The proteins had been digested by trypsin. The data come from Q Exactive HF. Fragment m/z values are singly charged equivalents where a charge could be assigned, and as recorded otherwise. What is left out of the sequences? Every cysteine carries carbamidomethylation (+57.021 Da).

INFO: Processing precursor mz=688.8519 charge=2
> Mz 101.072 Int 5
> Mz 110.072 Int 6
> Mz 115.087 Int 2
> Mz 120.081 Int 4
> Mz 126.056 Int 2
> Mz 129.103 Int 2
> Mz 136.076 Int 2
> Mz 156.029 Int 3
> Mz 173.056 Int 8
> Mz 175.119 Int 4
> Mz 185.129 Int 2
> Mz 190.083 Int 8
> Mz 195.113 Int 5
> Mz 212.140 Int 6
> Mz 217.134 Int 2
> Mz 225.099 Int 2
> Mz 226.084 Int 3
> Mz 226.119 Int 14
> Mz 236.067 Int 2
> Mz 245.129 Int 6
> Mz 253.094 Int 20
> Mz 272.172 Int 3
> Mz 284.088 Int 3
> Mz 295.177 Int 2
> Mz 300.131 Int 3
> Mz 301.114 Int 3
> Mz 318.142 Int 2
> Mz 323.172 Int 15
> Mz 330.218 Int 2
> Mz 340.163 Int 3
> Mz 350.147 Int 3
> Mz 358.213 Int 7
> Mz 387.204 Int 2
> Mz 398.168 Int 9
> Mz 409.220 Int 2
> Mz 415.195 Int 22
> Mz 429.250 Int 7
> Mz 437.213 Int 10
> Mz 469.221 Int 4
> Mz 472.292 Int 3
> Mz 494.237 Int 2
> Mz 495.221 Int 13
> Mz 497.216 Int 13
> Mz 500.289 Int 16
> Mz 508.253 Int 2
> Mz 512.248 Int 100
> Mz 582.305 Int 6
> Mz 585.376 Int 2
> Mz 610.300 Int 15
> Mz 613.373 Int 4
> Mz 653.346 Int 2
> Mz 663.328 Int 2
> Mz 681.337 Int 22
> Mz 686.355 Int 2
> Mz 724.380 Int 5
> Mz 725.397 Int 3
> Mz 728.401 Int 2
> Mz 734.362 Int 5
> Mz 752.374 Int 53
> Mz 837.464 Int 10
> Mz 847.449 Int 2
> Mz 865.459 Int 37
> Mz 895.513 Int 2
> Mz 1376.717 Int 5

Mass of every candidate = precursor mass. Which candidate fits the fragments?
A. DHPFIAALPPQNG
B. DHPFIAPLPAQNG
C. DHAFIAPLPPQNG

Choice A, DHPFIAALPPQNG. Matched fragment ions of the b and y series: 11 for A, 7 for B and 7 for C.

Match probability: 99%
What each peak is: y5 (512.25), b7 (752.37), b8 (865.46), y4 (415.20), b6 (681.34), b2 (253.09), internal PFIAA (500.29), b5 (610.30), internal PPQ (323.17), internal PQ (226.12), b4 (497.22), y5-NH3 (495.22), internal PPQN (437.21), a8 (837.46), y4-NH3 (398.17), y2 (190.08), y2-NH3 (173.06), internal PFI (358.21), internal PFIA (429.25), a5 (582.31), internal PF (245.13), imm. H (110.07), a7 (724.38), b7-H2O (734.36), imm. Q (101.07), internal PP (195.11), a4 (469.22), internal PFIAAL (613.37), imm. F (120.08), internal PQN (340.16), b3 (350.15), y3-NH3 (301.11), y3-H2O (300.13), y3 (318.14), internal PF-CO (217.13), b6-H2O (663.33), a6 (653.35), b8-H2O (847.45), a2 (225.10), internal IA (185.13)